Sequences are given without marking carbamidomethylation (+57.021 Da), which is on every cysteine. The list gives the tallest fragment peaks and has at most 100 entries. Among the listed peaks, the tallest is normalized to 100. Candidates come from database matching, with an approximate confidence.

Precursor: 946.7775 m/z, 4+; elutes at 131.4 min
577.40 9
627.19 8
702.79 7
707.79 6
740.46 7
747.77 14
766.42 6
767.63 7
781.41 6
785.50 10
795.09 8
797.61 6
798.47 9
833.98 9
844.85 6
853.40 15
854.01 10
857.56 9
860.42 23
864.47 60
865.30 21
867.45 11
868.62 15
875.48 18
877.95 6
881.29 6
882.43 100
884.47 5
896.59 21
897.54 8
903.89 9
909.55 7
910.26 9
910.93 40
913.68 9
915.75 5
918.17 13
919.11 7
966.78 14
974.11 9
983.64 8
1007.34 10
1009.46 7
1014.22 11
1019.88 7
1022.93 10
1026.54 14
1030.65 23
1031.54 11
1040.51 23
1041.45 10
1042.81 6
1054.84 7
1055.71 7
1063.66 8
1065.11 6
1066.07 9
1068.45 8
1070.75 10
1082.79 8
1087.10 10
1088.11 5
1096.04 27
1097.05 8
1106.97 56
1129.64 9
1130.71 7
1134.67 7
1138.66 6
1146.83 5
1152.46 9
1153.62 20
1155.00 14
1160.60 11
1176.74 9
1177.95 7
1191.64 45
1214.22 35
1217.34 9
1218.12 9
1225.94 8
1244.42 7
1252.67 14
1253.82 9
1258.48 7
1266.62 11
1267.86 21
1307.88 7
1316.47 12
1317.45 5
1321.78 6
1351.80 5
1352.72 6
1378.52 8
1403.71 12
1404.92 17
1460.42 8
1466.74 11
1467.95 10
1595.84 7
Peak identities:
- 766.42: y7
- 867.45: y8
- 1030.65: y9
- 1403.71: y12
- 910.93: y15(2+)
- 1217.34: y21(2+)
- 1266.62: y22(2+)
- 1316.47: y23(2+)
- 740.46: b7
- 896.59: b9
- 1040.51: b11
- 1153.62: b12
- 577.40: b12(2+)
- 1252.67: b13
- 1351.80: b14
- 1466.74: b15
- 1134.67: b22(2+)
- 1191.64: b23(2+)
- 974.11: b20-H2O(2+)
- 897.54: b9 M+1
- 1031.54: y9 M+1
- 1041.45: b11 M+1
- 1253.82: b13 M+1
Ranked matches:
* DAVRVAQGVSGLVVDKGSLLRFLPYLYTGLQHALQ - near certain, 99%
Formula: C173H279N47O48; Error: -0.7 ppm; Source protein: Inosine-5'-monophosphate dehydrogenase (gua1, O14344); Residues: 445-479; Organism: Schizosaccharomyces pombe; Order not shown by the fragments: D1-Q7, G8-V9, S10-G11, K16-L20, R21-F22, P24-L26, G29-Q35

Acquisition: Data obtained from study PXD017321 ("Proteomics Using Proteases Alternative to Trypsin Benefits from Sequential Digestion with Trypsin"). Sampled organism(s): Schizosaccharomyces pombe OY26. Sample conditions: strain: oy26; material: whole cell lysate; extract: in-gel digest with AspN. Protease: Asp-N. MS instrument: LTQ Orbitrap Elite | fragmentation: CID. MS2 resolution: low (0.5 m/z tolerance).